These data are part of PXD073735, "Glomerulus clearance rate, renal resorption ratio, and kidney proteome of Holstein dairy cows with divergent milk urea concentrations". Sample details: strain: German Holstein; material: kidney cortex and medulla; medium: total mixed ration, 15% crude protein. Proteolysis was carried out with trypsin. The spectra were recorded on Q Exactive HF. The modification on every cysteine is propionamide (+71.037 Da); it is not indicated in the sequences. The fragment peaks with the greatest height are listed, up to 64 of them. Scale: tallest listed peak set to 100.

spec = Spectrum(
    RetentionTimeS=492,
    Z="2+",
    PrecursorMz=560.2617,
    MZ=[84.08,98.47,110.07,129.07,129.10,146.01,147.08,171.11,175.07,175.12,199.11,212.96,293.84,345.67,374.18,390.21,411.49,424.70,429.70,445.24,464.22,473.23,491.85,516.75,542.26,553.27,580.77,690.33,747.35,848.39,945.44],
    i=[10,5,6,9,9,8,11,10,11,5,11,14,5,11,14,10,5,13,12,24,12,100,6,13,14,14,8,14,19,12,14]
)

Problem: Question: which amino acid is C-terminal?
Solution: Arginine (R)

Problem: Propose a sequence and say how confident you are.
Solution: SSPTGHYSQR
Assignment confidence: confident, 99%
Close rivals: none in contention

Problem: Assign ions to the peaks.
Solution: y8^2 473.23, y6 747.35, y8 945.44, y6^2 374.18, y4 553.27, y5 690.33, y7^2 424.70, y9^2 516.75, y8-H2O^2 464.22, y7 848.39, b2 175.07, a2 147.08, int PT 199.11, y5^2 345.67, int PT-CO 171.11, y3 390.21, imm H 110.07, y1 175.12

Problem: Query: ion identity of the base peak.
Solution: m/z 473.23 is identified as y8^2, representing the last 8 residues (PTGHYSQR), charge 2+.

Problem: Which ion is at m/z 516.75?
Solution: m/z 516.75 is due to y9^2, that is, the last 9 residues (SPTGHYSQR), charge 2+.

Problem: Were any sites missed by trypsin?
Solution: No, none.